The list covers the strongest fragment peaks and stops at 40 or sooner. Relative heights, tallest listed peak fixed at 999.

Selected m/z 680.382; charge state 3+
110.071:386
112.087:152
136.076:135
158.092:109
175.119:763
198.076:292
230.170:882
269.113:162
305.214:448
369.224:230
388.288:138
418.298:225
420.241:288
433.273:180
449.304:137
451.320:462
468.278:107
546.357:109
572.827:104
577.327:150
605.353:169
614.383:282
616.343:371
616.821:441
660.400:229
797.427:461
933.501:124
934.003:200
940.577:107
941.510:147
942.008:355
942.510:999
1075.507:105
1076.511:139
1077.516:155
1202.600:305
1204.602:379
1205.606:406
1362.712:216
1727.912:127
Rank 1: (+304.21)-QLNPESIRPGGPGGLSR, probability 90%
PTMs: a TMTpro tag on the N-terminus; Molecular formula: C81[13C]7H148N26[15N]2O27; Matched intensity: 25%; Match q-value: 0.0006; Taxon: Homo sapiens; Precursor neutral mass: 2038.124 Da
Fragment annotation: 175.119 y1; 797.427 y9; 577.327 y12²⁺; 433.273 b1; 546.357 b2; 660.400 b3; 158.092 y1-NH3; 1362.712 y14-NH3; 112.087 immonium R-NH3; 305.214 cleaved tag

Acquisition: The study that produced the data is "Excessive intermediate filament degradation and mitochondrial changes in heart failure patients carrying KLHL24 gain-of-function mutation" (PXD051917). The biological material was derived from Homo sapiens. Peptides were produced with trypsin as the protease. These are HCD spectra acquired on Orbitrap Exploris 480.